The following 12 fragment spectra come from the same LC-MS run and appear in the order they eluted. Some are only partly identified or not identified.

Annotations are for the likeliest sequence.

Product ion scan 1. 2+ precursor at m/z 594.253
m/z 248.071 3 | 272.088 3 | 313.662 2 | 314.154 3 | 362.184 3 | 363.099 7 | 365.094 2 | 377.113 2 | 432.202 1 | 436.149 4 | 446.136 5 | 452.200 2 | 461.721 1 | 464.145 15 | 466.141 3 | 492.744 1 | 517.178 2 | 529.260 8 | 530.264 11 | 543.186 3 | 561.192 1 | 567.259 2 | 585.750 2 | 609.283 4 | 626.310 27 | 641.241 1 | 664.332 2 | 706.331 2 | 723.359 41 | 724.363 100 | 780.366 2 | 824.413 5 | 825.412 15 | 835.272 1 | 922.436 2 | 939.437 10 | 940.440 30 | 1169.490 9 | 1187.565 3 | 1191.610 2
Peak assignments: 248.071 (b2), 313.662 (y5 2+), 362.184 (y6 2+), 363.099 (b3), 377.113 (C[Carbamidomethyl]DT internal), 432.202 (y3), 436.149 (a4), 446.136 (b4-H2O), 452.200 (PPPC[Carbamidomethyl] internal), 464.145 (b4), 529.260 (y4), 530.264 (y4 isotope), 543.186 (b5-H2O), 561.192 (b5), 609.283 (y5-NH3), 626.310 (y5), 706.331 (y6-NH3), 723.359 (y6), 724.363 (y6 isotope), 824.413 (y7), 825.412 (y7 isotope), 939.437 (y8), 940.440 (y8 isotope)
Call: SC[Carbamidomethyl]DTPPPC[Carbamidomethyl]PR via the M+1 peak (prob. 0.90)

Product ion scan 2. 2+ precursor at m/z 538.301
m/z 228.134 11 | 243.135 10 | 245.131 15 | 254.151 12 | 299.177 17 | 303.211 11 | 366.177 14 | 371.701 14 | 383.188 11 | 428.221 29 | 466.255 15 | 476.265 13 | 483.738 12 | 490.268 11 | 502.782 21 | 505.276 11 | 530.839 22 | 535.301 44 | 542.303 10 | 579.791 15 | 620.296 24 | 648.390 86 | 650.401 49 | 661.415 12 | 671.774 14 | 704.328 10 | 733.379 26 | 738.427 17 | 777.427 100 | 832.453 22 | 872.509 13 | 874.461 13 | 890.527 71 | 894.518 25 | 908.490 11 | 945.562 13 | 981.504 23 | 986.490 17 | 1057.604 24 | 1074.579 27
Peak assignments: 228.134 (NL internal), 243.135 (LE internal), 245.131 (IM internal), 299.177 (b3), 303.211 (y2), 428.221 (b4), 502.782 (y8 2+), 535.301 (y4), 648.390 (y5), 777.427 (y6), 872.509 (y7-H2O), 890.527 (y7)
Call: ANLEIMTKR (prob. 0.99)

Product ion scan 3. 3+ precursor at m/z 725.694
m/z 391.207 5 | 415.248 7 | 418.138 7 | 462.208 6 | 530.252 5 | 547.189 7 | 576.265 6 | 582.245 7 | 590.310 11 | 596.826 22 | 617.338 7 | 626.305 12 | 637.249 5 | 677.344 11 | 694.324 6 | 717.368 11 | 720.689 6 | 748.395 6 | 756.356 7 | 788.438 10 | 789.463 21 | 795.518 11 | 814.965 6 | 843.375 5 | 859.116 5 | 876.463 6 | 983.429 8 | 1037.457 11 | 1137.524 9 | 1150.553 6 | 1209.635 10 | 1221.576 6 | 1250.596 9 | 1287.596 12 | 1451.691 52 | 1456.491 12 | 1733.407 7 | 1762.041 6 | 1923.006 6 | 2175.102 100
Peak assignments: 418.138 (b3), 547.189 (b4), 576.265 (b10 2+), 596.826 (y11 2+), 617.338 (y5-NH3), 694.324 (b12 2+), 788.438 (y7), 814.965 (y15 2+), 983.429 (b8), 1250.596 (b11)
Call: C[Carbamidomethyl]QEEVSHIPAVHPGSFRPK (prob. 0.90)

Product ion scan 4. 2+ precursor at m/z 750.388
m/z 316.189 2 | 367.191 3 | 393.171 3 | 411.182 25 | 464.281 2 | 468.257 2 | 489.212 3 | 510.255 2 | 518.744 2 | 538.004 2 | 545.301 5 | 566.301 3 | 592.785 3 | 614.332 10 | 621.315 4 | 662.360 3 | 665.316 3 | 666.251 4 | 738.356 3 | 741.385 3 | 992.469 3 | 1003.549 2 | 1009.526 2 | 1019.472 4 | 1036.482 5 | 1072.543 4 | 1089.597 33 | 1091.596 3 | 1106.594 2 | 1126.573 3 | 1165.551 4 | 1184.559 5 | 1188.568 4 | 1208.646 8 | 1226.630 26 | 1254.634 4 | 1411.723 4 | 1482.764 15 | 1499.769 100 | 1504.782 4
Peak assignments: 393.171 (b3-H2O), 411.182 (b3), 464.281 (y4), 518.744 (b9 2+), 545.301 (y10 2+), 621.315 (b5), 741.385 (prec-H2O 2+), 1019.472 (b9-NH3), 1036.482 (b9), 1072.543 (y10-NH3), 1089.597 (y10), 1165.551 (b10-H2O), 1208.646 (y11-H2O), 1226.630 (y11), 1499.769 (prec)
Call: C[Carbamidomethyl]LHPLANETFVAK (prob. 0.90)

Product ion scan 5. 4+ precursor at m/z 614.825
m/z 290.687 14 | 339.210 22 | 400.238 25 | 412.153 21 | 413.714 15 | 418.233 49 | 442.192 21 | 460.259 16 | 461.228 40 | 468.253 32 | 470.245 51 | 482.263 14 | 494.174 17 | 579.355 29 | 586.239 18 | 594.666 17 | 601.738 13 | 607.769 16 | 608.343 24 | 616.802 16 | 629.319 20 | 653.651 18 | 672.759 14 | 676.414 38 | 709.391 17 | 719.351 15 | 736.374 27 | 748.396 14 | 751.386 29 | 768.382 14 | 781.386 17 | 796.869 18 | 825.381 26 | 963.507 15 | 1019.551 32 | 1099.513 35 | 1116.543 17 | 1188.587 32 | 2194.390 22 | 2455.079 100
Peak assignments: 482.263 (b9 2+), 579.355 (y4), 676.414 (y5), 736.374 (b6), 768.382 (b14-NH3 2+), 963.507 (b9), 1019.551 (y8)
Call: WAHLDIAGVMTNKDEVPYLRK (prob. 0.90)

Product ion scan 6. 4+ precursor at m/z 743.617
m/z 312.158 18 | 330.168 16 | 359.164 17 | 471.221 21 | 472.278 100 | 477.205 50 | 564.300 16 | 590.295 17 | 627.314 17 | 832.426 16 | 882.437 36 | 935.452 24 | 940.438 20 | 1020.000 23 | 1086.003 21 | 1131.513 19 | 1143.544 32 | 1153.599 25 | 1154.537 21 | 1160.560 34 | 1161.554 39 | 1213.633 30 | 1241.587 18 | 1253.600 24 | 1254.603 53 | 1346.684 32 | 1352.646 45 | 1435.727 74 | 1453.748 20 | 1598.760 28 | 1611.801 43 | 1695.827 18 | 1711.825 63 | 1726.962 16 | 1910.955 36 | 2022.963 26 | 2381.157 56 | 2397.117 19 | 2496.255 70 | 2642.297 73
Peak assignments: 312.158 (b3-H2O), 330.168 (b3), 472.278 (y4), 477.205 (b4), 590.295 (b5), 627.314 (y11 2+), 832.426 (y22 3+), 940.438 (y8), 1143.544 (b10-NH3), 1154.537 (y10), 1160.560 (b10), 1161.554 (b10 isotope), 1241.587 (b22-H2O 2+), 1253.600 (y11), 1611.801 (y14), 1695.827 (y15-NH3), 2642.297 (y23)
Call: DTLM[Oxidation]ISRTPEVTC[Carbamidomethyl]VVVDVSHEDPEVK (prob. 0.90)

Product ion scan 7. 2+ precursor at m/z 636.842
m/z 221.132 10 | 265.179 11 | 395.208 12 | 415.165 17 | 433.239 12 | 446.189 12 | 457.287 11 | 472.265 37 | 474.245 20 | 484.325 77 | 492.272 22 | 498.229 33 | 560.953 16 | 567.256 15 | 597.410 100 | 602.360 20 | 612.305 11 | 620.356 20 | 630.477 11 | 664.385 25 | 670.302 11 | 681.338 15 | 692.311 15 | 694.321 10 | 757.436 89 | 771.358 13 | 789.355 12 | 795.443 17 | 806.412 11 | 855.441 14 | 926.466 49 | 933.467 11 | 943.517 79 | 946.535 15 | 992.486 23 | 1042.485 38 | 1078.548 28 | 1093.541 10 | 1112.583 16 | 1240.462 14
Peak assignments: 446.189 (VWC[Carbamidomethyl] internal), 472.265 (y7 2+), 484.325 (y4), 498.229 (b4-H2O), 597.410 (y5), 757.436 (y6), 771.358 (b6-H2O), 789.355 (b6), 943.517 (y7)
Call: ETVWC[Carbamidomethyl]LPVLR (prob. 0.90)

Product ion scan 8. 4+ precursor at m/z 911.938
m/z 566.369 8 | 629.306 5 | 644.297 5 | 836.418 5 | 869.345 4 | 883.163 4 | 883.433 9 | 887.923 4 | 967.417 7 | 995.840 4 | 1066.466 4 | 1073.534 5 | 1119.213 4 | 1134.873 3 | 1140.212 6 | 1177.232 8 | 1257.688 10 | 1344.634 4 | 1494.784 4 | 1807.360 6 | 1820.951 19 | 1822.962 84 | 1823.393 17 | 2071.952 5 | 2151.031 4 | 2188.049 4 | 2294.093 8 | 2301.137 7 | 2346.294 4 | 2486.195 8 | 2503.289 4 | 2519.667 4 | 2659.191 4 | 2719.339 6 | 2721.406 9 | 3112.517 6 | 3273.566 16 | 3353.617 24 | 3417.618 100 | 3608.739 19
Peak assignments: 629.306 (y10 2+), 1344.634 (y11), 2188.049 (b20), 2301.137 (b21), 2719.339 (y23), 3273.566 (y28), 3353.617 (b30-NH3), 3417.618 (y30)
Call: VQGSC[Carbamidomethyl]EGAHPHLLLSFPYGHLSFGFM[Oxidation]QDLQQK (prob. 0.60)

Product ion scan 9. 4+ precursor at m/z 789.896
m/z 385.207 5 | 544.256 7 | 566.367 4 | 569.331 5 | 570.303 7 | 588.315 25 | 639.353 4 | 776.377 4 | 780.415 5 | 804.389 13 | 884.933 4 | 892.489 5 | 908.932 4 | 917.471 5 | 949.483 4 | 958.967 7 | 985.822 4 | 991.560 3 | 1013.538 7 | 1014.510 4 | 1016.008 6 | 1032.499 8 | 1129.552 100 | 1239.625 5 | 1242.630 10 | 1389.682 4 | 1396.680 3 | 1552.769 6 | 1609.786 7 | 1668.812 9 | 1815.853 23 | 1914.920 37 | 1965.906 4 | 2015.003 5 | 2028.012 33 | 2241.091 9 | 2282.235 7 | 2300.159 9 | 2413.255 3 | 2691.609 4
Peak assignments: 385.207 (PSSI internal), 570.303 (y5-H2O), 588.315 (y5), 804.389 (y7), 917.471 (y8), 1014.510 (b17 2+), 1032.499 (y9), 1129.552 (y10), 1242.630 (y11), 1815.853 (b15), 1914.920 (b16), 2028.012 (b17)
Call: KKEVYMPSSIFQDDFVIPDISEPGTWK (prob. 0.90)

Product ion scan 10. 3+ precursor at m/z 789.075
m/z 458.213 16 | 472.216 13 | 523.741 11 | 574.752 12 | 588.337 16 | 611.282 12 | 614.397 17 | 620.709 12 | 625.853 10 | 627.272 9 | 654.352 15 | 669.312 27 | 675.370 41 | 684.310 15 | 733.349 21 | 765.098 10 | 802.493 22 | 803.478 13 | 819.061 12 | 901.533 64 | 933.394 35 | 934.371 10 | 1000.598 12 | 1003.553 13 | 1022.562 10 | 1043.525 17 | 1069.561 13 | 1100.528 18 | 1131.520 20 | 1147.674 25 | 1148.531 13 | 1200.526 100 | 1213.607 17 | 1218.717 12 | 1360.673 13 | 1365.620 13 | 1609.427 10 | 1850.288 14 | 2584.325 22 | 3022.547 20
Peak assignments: 523.741 (b9 2+), 588.337 (y5), 675.370 (y6), 901.533 (y8), 1000.598 (y9), 1147.674 (y10), 1200.526 (b11-H2O), 1218.717 (y11), 1365.620 (b12)
Call: NNNEKDM[Oxidation]ALTAFVLISLQEAK (prob. 0.90)

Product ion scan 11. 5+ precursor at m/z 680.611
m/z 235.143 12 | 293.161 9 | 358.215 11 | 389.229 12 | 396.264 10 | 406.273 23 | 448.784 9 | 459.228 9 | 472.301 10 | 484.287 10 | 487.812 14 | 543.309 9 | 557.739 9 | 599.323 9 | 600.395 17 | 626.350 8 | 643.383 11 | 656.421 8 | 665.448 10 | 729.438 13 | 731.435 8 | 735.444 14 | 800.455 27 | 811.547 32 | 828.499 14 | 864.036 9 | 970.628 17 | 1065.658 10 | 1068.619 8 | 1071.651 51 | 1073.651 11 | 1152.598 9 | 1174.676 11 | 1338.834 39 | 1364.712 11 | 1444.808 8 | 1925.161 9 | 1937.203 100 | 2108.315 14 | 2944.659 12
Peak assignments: 235.143 (a2), 358.215 (b3-H2O), 396.264 (LKPG internal), 406.273 (y7 2+), 487.812 (y8 2+), 811.547 (y7), 864.036 (y15 2+), 1071.651 (y9), 1338.834 (y12), 1444.808 (b13-H2O), 1937.203 (y17)
Call: YVLSPYKLNLVATPLFLKPGIPYPIKVQVK (prob. 0.60)

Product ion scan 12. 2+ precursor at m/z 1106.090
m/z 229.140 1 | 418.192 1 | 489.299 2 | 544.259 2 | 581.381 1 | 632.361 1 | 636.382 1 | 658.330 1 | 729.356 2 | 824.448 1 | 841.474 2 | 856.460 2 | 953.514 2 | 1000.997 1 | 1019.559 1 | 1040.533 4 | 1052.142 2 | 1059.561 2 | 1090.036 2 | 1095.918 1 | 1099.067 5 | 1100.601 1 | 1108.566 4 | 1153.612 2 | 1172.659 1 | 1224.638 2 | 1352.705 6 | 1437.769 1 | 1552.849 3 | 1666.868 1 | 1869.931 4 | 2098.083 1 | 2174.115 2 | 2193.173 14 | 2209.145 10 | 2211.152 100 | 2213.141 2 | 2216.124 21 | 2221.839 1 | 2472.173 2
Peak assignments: 489.299 (y5), 636.382 (y6), 729.356 (b7-NH3), 824.448 (y8), 1040.533 (y10), 1153.612 (y11), 1224.638 (y12), 1352.705 (y13), 1552.849 (y15), 1666.868 (y16), 2098.083 (y20)
Call: INLGFNSIQALSETSFAGLTK (prob. 0.90)

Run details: The analysed material came from Homo sapiens. Digested with trypsin. Spectra were acquired on maXis.